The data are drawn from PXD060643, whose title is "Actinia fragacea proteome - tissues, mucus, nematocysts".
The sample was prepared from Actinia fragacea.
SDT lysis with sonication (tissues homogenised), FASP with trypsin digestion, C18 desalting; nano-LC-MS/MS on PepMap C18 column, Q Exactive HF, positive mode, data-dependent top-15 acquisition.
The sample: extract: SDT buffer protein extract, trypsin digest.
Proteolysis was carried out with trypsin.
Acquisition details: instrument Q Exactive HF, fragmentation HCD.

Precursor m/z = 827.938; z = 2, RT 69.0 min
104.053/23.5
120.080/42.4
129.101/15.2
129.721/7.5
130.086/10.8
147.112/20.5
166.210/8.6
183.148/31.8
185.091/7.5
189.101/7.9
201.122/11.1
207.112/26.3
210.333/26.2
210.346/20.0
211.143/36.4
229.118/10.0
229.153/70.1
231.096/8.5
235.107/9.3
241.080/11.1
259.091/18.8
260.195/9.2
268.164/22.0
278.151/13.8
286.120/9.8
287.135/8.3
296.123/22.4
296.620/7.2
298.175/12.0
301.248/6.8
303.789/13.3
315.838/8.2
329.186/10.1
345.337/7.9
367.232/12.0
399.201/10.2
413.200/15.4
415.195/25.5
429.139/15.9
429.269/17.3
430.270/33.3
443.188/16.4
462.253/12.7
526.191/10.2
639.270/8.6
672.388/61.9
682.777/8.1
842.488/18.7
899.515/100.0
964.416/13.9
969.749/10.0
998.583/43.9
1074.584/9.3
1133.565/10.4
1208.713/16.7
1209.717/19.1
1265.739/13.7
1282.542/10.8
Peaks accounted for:
* 147.112 = y1+ +K
* 260.195 = y2+ +L
* 462.253 = y4+ +SD
* 672.388 = y6+ +PL
* 842.488 = y8+ +GL
* 899.515 = y9+ +G
* 998.583 = y10+ +V
* 1208.713 = y12+ +PL
* 1265.739 = y13+ +G
* 259.091 = b2+ +EE
* 129.101 = y1-H2O+
* 130.086 = y1-NH3+
* 241.080 = b2-H2O+
* 429.139 = b4-H2O+
* 526.191 = b5-H2O+
* 639.270 = b6-H2O+
* 231.096 = a2+
* 268.164 = internal GPL
* 286.120 = internal MGP
* 298.175 = internal PLS
* 367.232 = internal GPLV
* 399.201 = internal MGPL
* 413.200 = internal PLSD
* 104.053 = imm(M)
* 1209.717 = y12+ isotope
Call: EEMGPLVGGLPLSDLK
Estimated probability: 99%
Formula: C73H123N17O24S
Calculated monoisotopic mass: 1653.8648 Da
Matched intensity: 48%
Cleavages seen: 10 of 15
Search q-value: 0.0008
Precursor neutral mass: 1653.861 Da
Stretches of unproven order: P5-L6, G9-L10, P11-L12, S13-D14